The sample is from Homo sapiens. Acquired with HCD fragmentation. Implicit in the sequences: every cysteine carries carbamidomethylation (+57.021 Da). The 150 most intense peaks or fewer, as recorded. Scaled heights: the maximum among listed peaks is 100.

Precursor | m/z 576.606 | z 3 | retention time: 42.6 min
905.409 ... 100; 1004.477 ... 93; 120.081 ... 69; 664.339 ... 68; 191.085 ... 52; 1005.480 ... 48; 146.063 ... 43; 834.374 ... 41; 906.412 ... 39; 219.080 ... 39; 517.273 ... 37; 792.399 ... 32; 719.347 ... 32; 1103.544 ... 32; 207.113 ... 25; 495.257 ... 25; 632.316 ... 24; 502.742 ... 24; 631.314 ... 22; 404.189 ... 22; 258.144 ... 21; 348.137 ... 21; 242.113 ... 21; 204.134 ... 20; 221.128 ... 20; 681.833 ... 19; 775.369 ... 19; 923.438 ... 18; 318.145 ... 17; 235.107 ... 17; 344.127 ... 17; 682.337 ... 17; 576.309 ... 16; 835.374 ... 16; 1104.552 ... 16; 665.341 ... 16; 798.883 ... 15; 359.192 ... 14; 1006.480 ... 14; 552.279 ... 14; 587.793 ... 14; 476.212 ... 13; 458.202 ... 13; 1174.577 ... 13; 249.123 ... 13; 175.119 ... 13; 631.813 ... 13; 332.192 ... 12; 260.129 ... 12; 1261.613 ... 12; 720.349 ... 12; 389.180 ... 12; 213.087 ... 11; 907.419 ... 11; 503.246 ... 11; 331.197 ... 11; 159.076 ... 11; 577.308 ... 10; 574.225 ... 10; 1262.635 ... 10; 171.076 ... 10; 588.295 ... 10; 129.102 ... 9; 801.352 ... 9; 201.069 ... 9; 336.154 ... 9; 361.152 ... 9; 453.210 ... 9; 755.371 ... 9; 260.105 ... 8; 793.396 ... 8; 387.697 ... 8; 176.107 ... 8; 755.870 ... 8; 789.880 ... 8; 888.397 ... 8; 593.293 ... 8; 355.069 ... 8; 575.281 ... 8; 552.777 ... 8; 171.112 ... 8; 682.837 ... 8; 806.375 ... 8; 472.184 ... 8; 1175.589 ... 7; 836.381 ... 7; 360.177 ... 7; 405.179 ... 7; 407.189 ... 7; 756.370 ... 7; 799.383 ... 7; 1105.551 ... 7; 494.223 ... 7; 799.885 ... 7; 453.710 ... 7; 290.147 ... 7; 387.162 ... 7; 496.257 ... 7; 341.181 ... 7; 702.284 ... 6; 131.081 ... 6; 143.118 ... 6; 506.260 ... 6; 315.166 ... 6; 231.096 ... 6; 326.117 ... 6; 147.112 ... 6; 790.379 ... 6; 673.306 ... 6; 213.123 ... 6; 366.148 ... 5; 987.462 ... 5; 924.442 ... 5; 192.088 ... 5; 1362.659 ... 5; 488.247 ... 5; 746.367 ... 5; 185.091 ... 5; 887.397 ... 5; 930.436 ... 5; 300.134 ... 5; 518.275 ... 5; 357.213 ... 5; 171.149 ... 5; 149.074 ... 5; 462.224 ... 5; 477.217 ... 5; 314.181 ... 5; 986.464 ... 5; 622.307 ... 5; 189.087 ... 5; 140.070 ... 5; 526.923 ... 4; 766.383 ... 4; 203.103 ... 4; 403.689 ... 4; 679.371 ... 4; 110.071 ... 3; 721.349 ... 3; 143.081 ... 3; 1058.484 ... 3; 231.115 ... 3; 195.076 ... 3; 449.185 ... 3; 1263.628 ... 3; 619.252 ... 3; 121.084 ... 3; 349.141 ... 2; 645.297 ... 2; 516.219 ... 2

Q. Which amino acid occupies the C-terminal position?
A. Lysine, K.

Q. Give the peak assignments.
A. y1 = 147.11, y2 = 204.13, y3 = 332.19, y4 = 495.26, y5 = 632.32, y6 = 719.35, y6(2+) = 360.18, y7 = 834.37, y8 = 905.41, y8(2+) = 453.21, y9 = 1004.48, y9(2+) = 502.74, y10 = 1103.54, y10(2+) = 552.28, y11 = 1174.58, y11(2+) = 587.79, y12 = 1261.61, y12(2+) = 631.31, y13 = 1362.66, y13(2+) = 681.83, y14(2+) = 755.37, y15(2+) = 798.88, b2 = 219.08, b3 = 366.15, y1-H2O = 129.10, y3-H2O = 314.18, y3-NH3 = 315.17, y8-H2O = 887.40, y9-H2O = 986.46, y9-NH3 = 987.46, y9-NH3(2+) = 494.22, y12-H2O(2+) = 622.31, y14-H2O(2+) = 746.37, y15-H2O(2+) = 789.88, b2-H2O = 201.07, b3-H2O = 348.14, b4-H2O = 449.19, a2 = 191.09, int SA-CO = 131.08, int AV-CO = 143.12, int SA = 159.08, int TS-H2O = 171.08, int AV = 171.11, int TS = 189.09, int SF-CO = 207.11, int FT-CO = 221.13, int SF = 235.11, int FT = 249.12, int SAV = 258.14, int SFT-H2O = 318.15, int SFT = 336.15, int SAVV = 357.21, int TSAV = 359.19, int FTSA = 407.19, int SHYQ = 516.22, H immonium = 110.07, F immonium = 120.08, F immonium+i = 121.08, a2+i = 192.09, b3-H2O+i = 349.14, y8(2+)+i = 453.71, y4+i = 496.26, y9(2+)+i = 503.25, y10(2+)+i = 552.78, y11(2+)+i = 588.30, y12(2+)+i = 631.81, y13(2+)+i = 682.34, y13(2+)+2i = 682.84, y6+i = 720.35, y6+2i = 721.35, y14(2+)+i = 755.87, y14(2+)+2i = 756.37, y15-H2O(2+)+i = 790.38, y15(2+)+i = 799.38, y15(2+)+2i = 799.89, y7+i = 835.37, y7+2i = 836.38, y8+i = 906.41, y8+2i = 907.42, y9+i = 1005.48, y9+2i = 1006.48, y10+i = 1104.55, y10+2i = 1105.55, y11+i = 1175.59

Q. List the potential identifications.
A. MSFTSAVVADSHYQGK, probability 0.99

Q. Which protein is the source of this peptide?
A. Zinc finger matrin-type protein 4 (ZMAT4, Q9H898), residues 82 to 97.